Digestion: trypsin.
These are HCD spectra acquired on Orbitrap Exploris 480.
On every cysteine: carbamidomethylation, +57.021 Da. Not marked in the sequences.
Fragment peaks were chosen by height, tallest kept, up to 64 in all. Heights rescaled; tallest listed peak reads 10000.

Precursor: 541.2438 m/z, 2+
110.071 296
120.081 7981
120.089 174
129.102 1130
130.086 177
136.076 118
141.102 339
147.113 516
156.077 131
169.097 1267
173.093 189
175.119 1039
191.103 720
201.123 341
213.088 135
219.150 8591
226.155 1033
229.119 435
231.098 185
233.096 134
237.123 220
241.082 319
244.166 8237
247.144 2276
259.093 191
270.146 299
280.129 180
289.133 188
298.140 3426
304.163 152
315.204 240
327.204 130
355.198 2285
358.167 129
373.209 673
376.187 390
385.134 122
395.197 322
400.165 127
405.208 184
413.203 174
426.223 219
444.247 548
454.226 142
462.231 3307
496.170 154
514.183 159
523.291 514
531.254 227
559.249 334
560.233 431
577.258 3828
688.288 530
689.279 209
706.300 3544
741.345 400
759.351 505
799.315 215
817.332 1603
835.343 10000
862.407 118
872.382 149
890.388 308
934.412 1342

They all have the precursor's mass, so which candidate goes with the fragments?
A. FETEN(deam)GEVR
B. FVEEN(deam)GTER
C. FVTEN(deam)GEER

Candidate B.

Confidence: secure, 99%
Peak labels:
* 175.119 = y1
* 304.163 = y2
* 405.208 = y3
* 462.231 = y4
* 577.258 = y5
* 289.133 = y5(2+)
* 706.300 = y6
* 835.343 = y7
* 934.412 = y8
* 247.144 = b2
* 376.187 = b3
* 559.249 = y5-H2O
* 560.233 = y5-NH3
* 280.129 = y5-H2O(2+)
* 688.288 = y6-H2O
* 689.279 = y6-NH3
* 817.332 = y7-H2O
* 219.150 = a2
* 201.123 = VE-CO internal
* 213.088 = TE-H2O internal
* 229.119 = VE internal
* 231.098 = TE internal
* 241.082 = EE-H2O internal
* 259.093 = EE internal
* 120.081 = imm F